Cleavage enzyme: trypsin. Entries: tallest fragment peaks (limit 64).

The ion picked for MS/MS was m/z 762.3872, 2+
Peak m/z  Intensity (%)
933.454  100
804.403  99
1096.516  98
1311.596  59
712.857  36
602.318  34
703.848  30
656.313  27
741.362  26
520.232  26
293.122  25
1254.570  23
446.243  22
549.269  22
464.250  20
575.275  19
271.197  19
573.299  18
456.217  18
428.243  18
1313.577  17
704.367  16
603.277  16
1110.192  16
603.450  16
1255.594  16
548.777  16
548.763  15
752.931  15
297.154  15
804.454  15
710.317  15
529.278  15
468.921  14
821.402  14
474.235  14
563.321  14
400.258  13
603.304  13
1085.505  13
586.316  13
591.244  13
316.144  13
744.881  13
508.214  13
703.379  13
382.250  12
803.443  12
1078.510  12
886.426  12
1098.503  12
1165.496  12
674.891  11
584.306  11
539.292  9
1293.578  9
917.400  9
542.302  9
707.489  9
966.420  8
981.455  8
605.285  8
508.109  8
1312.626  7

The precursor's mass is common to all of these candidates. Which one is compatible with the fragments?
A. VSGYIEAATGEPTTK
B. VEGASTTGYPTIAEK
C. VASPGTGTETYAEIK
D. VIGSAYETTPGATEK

D, i.e. VIGSAYETTPGATEK. Matched b and y ions per candidate: 3 for A, 2 for B, 1 for C and 11 for D.

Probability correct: 0.99
Matched peaks: 400.258 a5, 428.243 b5, 548.763 y10++, 573.299 b6-H2O, 575.275 y11-H2O++, 584.306 y6-H2O, 602.318 y6, 656.313 y13++, 703.848 y14-H2O++, 712.857 y14++, 804.403 y8, 821.402 b8, 933.454 y9, 1078.510 y10-H2O, 1096.516 y10, 1254.570 y12, 1293.578 y13-H2O, 1311.596 y13